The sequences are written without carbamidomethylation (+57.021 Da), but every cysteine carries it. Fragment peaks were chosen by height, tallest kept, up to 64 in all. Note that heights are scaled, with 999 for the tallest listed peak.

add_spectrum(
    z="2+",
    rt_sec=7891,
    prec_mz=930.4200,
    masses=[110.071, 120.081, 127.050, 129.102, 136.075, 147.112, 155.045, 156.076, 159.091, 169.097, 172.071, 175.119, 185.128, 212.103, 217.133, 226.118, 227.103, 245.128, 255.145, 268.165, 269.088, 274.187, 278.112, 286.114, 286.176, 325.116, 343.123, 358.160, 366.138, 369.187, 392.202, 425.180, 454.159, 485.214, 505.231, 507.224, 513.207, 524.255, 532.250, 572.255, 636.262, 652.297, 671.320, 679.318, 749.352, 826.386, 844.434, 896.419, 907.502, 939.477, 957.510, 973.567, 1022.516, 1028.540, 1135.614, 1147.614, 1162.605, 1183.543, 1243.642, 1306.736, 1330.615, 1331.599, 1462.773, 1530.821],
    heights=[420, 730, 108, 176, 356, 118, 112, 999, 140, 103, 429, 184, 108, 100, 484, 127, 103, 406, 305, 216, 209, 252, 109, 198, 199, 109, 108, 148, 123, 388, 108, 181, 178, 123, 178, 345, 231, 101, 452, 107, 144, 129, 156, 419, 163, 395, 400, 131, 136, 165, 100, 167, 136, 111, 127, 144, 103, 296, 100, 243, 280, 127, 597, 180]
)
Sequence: GNNPFFDELFFYNVH
Probability: 99%
Mods: none | Formula: C90H114N20O24 | Theoretical neutral mass: 1858.8315 Da | Explained intensity: 60% | From protein: Myoferlin (Myof, Q69ZN7) | Position in protein: 236-250 | Measured neutral mass: 1858.825 Da | Cleavage: one end was not made by the enzyme | Residues whose order the peaks leave open: G1-N2, P4-F5, D7-E8
Fragment ions: 156.076 y1+, 255.145 y2+, 369.187 y3+, 532.250 y4+, 679.318 y5+, 826.386 y6+, 939.477 y7+, 1183.543 y9+, 1330.615 y10+, 172.071 b2+, 286.114 b3+, 155.045 b2-NH3+, 269.088 b3-NH3+, 366.138 b4-NH3+, 513.207 b5-NH3+, 212.103 internal-NP, 217.133 internal-PF-CO, 245.128 internal-PF, 278.112 internal-YN, 358.160 internal-DEL, 425.180 internal-FYN, 505.231 internal-FDEL, 507.224 internal-PFFD, 636.262 internal-PFFDE, 749.352 internal-PFFDEL, 110.071 immonium H, 120.081 immonium F, 136.075 immonium Y

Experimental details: The sample originates from Mus musculus. Digestion enzyme: trypsin. Fragmentation by HCD; spectra measured on Orbitrap Exploris 480.